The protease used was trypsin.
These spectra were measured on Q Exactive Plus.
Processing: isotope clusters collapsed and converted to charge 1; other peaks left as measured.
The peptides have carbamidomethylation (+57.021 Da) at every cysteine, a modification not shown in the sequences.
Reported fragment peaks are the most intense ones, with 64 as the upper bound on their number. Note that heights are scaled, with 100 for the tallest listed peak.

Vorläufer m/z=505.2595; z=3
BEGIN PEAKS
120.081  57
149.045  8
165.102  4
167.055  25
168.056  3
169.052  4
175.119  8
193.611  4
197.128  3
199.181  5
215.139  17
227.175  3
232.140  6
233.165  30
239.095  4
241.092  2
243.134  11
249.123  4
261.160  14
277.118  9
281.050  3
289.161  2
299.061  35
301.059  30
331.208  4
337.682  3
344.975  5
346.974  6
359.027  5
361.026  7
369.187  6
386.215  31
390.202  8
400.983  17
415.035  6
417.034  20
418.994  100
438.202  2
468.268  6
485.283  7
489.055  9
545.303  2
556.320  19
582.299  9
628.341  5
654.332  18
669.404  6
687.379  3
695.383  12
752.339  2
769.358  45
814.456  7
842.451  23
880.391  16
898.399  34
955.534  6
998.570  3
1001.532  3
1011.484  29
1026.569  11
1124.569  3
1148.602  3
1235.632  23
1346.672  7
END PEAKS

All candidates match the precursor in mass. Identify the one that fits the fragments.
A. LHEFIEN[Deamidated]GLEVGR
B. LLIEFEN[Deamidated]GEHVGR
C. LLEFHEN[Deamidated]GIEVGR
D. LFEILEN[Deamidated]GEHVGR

Option D: LFEILEN[Deamidated]GEHVGR. Ion types: b and y; matched: 3 for A, 8 for B, 5 for C and 11 for D.

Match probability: 99%
Ion assignments:
175.119,y1
232.140,y2
331.208,y3
468.268,y4
654.332,y6
769.358,y7
898.399,y8
1011.484,y9
1124.569,y10
261.160,b2
390.202,b3
752.339,y7-17
880.391,y8-18
233.165,a2
120.081,Imm-F